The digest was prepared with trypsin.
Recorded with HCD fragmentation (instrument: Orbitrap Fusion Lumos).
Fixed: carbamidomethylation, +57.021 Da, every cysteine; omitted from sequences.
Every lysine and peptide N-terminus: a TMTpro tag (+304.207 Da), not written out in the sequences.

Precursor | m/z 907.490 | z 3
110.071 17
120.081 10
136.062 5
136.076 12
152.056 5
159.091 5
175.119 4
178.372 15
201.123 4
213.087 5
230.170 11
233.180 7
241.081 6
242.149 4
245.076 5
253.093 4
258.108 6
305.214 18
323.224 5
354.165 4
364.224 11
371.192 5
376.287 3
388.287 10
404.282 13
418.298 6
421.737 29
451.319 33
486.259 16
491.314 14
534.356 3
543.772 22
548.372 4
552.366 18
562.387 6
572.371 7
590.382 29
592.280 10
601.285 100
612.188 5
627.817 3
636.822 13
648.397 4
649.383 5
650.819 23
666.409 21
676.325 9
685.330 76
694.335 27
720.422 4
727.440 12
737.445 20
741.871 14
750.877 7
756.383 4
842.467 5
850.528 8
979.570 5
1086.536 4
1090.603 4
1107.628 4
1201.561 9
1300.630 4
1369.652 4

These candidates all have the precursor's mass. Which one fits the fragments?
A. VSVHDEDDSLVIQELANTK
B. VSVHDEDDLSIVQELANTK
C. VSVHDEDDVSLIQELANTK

Answer: C (VSVHDEDDVSLIQELANTK). Matching b and y ions: 20 for A, 19 for B and 23 for C.

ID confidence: very strong, 99%
Assignments:
* 601.285 = b8^2
* 685.330 = b10-H2O^2
* 451.319 = y1
* 590.382 = b3
* 421.737 = b5^2
* 694.335 = b10^2
* 650.819 = b9^2
* 543.772 = b7^2
* 666.409 = y3
* 737.445 = y4
* 305.214 = intact tag
* 552.366 = y2
* 110.071 = imm(H)
* 486.259 = b6^2
* 741.871 = b11-H2O^2
* 491.314 = b2
* 404.282 = b1
* 727.440 = b4
* 364.224 = b4^2
* 592.280 = b8-H2O^2
* 1201.561 = b8
* 850.528 = y5
* 750.877 = b11^2
* 572.371 = b3-H2O
* 258.108 = internal-QE
* 562.387 = a3
* 245.076 = internal-DE
* 979.570 = y6
* 842.467 = b5
* 371.192 = internal-IQE
* 649.383 = y3-NH3
* 253.093 = internal-HD
* 1369.652 = b10-H2O
* 720.422 = y4-NH3
* 242.149 = internal-IQ
* 1086.536 = b7
* 201.123 = internal-SL
* 1090.603 = y7-NH3
* 1300.630 = b9
* 1107.628 = y7
* 648.397 = y3-H2O
* 534.356 = y2-H2O
* 376.287 = a1